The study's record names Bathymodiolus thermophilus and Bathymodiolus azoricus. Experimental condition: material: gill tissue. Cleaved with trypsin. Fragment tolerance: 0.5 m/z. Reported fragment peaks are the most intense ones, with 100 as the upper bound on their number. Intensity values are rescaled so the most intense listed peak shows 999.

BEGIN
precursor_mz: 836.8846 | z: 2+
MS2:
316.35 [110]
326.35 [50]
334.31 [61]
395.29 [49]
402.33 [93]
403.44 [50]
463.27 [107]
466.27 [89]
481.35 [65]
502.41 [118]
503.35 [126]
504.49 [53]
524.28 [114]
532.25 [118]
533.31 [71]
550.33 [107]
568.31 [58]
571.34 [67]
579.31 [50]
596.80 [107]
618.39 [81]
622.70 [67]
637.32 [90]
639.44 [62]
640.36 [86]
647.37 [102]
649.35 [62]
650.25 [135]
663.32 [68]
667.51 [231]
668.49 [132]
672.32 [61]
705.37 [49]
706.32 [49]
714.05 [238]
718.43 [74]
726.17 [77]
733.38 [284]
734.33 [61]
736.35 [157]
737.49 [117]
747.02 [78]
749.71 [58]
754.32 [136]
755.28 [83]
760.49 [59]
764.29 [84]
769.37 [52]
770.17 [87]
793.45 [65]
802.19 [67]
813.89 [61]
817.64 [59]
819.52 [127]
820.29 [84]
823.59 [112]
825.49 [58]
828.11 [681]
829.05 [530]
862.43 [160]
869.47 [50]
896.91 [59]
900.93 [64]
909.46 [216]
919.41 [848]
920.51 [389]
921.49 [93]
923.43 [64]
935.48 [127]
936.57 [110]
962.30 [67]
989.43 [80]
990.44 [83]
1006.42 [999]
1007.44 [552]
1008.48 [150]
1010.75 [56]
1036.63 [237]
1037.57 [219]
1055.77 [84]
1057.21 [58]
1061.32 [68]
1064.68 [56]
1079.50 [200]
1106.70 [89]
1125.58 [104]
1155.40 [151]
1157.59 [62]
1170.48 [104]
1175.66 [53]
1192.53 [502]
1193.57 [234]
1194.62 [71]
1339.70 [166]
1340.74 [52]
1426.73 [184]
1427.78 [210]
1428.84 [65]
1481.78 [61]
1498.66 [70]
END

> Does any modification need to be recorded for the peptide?
None to report.

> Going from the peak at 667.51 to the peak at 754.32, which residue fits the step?
The gap amounts to 86.81; the matching residue is serine (S) at residue mass 87.03.

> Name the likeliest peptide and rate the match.
VFSFWSGEDDTNIR (prob. 0.99)

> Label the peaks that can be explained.
1006.42 = y9 | 919.41 = y8 | 828.11 = precursor-H2O++ | 1007.44 = y9 isotope | 1192.53 = y10 | 920.51 = y8 isotope | 733.38 = y6 | 714.05 = y12++ | 1193.57 = y10 isotope | 667.51 = b5 | 1426.73 = y12 | 1339.70 = y11 | 862.43 = y7 | 736.35 = b6-H2O | 754.32 = b6 | 668.49 = b5 isotope | 503.35 = y4 | 316.35 = b3-H2O | 463.27 = b4-H2O | 596.80 = y10++ | 1170.48 = b10 | 402.33 = y3 | 755.28 = b6 isotope | 618.39 = y5 | 989.43 = y9-NH3 | 1498.66 = b13 | 481.35 = b4 | 793.45 = b7-H2O | 639.44 = a5 | 649.35 = b5-H2O | 334.31 = b3 | 734.33 = y6 isotope | 1481.78 = b13-NH3 | 504.49 = y4 isotope | 1175.66 = y10-NH3 | 1340.74 = y11 isotope